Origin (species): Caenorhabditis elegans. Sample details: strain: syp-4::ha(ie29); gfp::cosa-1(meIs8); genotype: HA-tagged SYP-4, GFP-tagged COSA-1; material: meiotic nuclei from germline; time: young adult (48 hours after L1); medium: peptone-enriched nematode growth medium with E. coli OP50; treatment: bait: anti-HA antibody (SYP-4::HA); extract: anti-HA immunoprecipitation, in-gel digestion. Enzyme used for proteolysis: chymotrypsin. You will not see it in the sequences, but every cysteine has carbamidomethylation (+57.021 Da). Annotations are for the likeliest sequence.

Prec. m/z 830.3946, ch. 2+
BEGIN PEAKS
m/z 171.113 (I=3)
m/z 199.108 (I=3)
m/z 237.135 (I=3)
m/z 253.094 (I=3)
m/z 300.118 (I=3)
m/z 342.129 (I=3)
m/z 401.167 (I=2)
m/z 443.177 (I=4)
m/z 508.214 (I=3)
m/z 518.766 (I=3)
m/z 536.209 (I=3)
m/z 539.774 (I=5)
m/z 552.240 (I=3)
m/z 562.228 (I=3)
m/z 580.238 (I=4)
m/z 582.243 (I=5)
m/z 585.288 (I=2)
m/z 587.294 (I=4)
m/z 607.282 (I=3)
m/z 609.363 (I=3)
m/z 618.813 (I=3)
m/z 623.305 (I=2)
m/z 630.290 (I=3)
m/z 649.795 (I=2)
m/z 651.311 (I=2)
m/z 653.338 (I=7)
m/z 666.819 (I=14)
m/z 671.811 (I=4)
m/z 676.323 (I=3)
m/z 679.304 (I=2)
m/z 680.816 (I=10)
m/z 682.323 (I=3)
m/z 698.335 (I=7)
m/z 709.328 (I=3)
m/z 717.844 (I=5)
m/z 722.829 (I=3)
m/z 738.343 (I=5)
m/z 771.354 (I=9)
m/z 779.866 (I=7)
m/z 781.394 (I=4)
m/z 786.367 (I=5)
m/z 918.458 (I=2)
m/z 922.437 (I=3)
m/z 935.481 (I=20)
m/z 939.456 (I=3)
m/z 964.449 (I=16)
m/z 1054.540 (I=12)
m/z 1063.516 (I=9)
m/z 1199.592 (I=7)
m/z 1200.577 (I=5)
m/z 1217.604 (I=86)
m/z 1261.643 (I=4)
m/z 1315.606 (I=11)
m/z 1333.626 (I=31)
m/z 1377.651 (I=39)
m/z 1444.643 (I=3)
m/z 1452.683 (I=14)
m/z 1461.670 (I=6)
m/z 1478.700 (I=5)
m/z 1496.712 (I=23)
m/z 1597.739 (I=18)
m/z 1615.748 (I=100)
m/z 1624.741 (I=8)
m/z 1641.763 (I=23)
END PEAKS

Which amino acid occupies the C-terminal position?
Tyrosine (Y).

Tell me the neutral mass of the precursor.
Evaluating 2 × (m/z − 1.00728) gives 1658.775 Da.

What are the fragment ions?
[(582.243, "y5"), (738.343, "y6"), (1217.604, "y10"), (666.819, "y11++"), (1461.670, "y12"), (779.866, "y13++"), (199.108, "b2"), (443.177, "b4"), (580.238, "b5"), (679.304, "b6"), (922.437, "b8"), (539.774, "b9++"), (1377.651, "b12"), (1478.700, "b13"), (964.449, "y8-NH3"), (1063.516, "y9-NH3"), (1199.592, "y10-H2O"), (1200.577, "y10-NH3"), (1315.606, "y11-NH3"), (1444.643, "y12-NH3"), (722.829, "y12-NH3++"), (771.354, "y13-NH3++"), (562.228, "b5-H2O"), (623.305, "b11-NH3++"), (680.816, "b12-NH3++"), (171.113, "a2"), (552.240, "a5"), (651.311, "a6"), (237.135, "HV internal"), (253.094, "DH internal"), (300.118, "PSD internal"), (342.129, "PED internal"), (401.167, "PSDT internal")]

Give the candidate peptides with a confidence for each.
TPEDHVSRRPSDTY (prob. 90%)

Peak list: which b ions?
b2, b4, b5, b6, b8, b9, b12 and b13.